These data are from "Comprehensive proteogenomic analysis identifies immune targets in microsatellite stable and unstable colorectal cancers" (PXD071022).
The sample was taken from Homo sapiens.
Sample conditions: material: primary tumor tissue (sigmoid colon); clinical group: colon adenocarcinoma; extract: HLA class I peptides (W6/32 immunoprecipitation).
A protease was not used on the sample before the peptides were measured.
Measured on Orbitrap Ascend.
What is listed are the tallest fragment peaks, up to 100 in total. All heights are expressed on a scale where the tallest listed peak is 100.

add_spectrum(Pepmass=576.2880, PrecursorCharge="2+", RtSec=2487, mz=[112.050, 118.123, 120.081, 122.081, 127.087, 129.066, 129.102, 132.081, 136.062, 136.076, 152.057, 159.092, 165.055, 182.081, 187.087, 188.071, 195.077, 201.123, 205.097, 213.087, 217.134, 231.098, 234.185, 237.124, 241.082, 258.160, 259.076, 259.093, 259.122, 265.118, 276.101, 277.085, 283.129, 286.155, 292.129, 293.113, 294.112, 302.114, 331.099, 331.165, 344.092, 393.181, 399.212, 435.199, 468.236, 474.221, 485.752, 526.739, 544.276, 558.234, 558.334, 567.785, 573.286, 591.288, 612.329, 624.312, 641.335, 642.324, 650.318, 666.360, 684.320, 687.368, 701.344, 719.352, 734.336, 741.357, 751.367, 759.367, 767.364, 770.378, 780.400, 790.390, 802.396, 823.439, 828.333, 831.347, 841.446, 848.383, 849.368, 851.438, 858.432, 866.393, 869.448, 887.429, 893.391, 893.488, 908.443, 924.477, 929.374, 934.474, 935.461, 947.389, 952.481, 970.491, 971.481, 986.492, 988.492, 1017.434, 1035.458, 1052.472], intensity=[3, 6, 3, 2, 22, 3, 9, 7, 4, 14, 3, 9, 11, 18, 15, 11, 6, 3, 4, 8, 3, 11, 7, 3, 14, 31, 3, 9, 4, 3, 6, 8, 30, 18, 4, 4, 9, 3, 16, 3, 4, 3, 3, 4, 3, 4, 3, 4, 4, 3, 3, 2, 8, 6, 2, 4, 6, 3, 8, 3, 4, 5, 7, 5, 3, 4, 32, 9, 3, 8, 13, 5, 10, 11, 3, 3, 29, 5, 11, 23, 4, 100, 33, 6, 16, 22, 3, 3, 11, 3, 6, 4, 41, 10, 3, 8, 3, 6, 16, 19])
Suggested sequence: EEINRQVTY (very strong, 99%)
Monoisotopic mass: 1150.5619 Da; Precursor mass error: -0.4 ppm; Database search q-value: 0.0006; Measured neutral mass: 1150.561 Da; Stretches of unproven order: none
Assigned peaks: [(136.076, "imm Y"), (182.081, "y1"), (231.098, "a2"), (241.082, "b2-H2O"), (259.093, "b2"), (265.118, "y2-H2O"), (283.129, "y2"), (399.212, "int(NRQ)"), (485.752, "b8++"), (624.312, "b5-H2O"), (642.324, "b5"), (666.360, "y5"), (770.378, "b6"), (780.400, "y6"), (851.438, "b7-H2O"), (869.448, "b7"), (893.488, "y7"), (952.481, "b8-H2O"), (970.491, "b8")]
Looks chimeric with: VWDTKEVQM[Oxidation] (2+), giving b2 286.155, y2 294.112, y3 393.181, y5 650.318, y6 751.367, b6 759.367, b7 858.432, y7 866.393, b8 986.492, y8 1052.472